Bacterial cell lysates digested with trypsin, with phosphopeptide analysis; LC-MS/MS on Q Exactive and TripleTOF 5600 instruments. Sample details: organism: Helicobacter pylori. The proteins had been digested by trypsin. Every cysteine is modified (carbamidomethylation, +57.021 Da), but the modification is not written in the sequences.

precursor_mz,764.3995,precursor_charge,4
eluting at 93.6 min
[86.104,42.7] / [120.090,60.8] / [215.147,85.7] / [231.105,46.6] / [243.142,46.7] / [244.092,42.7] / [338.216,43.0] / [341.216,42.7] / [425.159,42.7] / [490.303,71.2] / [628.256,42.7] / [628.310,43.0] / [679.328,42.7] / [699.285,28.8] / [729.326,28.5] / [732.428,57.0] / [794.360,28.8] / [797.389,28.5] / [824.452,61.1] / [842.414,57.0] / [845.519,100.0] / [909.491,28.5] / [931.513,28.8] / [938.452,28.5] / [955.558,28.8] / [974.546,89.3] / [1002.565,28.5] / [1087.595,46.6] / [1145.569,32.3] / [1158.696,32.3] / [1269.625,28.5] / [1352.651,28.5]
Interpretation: LGVDTENLLVSQPDTGEQALEILETITR - 0.90
Chemical formula: C131H220N34O49; Calculated monoisotopic mass: 3053.5768 Da; Precursor error: -2.6 ppm; Bonds covered: 9 of 27; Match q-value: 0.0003; Measured neutral mass: 3053.569 Da; Order not shown by the fragments: L1-N7, L9-Q12, P13-Q18, L23-E24, T25-R28
Peak labels: [(341.216, "internal NLL"), (490.303, "y4"), (628.256, "internal PDTGEQ"), (729.326, "b7"), (732.428, "y6"), (842.414, "b8"), (845.519, "y7"), (938.452, "b9-NH3"), (974.546, "y8"), (1087.595, "y9"), (1158.696, "y10"), (1269.625, "b12")]